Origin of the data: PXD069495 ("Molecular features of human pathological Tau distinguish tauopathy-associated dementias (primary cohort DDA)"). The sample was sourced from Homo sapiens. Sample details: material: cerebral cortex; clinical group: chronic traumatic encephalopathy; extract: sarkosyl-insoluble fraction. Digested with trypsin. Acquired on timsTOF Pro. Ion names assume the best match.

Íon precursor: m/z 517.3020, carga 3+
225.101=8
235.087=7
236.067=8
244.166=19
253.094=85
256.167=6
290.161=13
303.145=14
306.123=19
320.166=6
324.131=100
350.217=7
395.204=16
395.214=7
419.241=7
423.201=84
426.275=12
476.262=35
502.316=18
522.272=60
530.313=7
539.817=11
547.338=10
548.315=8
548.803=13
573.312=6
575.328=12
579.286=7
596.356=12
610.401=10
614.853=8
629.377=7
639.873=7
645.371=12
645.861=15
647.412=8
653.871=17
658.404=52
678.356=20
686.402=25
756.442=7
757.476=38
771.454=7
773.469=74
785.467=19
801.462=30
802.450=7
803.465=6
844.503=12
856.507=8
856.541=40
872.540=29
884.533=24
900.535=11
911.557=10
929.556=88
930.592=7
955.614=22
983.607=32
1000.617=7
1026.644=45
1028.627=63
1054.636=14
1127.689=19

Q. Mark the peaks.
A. {"y2 +PK": 244.166, "y5 +RPL": 610.401, "y6 +Y": 773.469, "y7 +V": 872.540, "y8 +G": 929.556, "y9 +V": 1028.627, "y10 +V": 1127.689, "b2 +DH": 253.094, "b3 +A": 324.131, "b4 +V": 423.201, "b5 +V": 522.272, "b7 +VG": 678.356, "b10^2+ +VYR": 548.803, "b12^2+ +PL": 653.871, "y6-NH3": 756.442, "b2-H2O": 235.087, "b3-H2O": 306.123, "a2": 225.101, "a4": 395.204, "internal VVG": 256.167, "internal VYR": 419.241, "internal GVYR": 476.262, "internal YRPL": 530.313}

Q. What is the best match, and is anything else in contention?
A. DHAVVVGVYRPLPK
Probability: 99%

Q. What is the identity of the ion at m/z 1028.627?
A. Peak at m/z 1028.627, assigned y9: the last 9 residues (VGVYRPLPK), charge 1+.

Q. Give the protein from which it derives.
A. RNA 2'-O-methyltransferase FBLL1 (FBLL1, A6NHQ2), residues 317 to 330.

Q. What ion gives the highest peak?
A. That's b3 at m/z 324.131, in other words the first 3 residues (DHA), charge 1+.